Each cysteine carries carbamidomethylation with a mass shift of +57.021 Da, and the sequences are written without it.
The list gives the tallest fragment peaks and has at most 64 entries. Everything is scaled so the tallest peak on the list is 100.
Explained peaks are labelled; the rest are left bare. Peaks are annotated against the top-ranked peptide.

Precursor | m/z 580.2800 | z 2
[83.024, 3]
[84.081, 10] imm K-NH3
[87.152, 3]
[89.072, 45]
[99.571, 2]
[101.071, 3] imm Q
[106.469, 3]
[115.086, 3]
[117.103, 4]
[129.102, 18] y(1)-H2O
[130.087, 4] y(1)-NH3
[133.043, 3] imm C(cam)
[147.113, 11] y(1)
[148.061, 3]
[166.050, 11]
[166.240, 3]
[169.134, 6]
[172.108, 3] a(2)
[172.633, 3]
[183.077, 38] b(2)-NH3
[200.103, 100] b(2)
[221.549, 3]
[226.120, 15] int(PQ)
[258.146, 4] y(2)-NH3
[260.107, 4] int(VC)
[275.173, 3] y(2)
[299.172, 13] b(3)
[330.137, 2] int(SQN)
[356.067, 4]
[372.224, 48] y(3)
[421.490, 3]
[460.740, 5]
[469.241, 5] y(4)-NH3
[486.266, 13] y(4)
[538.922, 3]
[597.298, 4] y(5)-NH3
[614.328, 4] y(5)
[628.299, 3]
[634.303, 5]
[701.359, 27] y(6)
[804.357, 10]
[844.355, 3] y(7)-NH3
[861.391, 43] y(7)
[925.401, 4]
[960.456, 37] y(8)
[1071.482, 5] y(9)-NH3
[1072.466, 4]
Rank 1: AQVCSQNPQK
Match probability: 0.99
Calculated monoisotopic mass: 1158.5452 Da
Bond coverage: 8 of 9
Order taken from the database: A1-Q2

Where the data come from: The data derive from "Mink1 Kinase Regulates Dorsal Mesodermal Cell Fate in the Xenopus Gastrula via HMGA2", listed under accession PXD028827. Biological source: Xenopus tropicalis. The experiment used LTQ Orbitrap Elite as its mass spectrometer.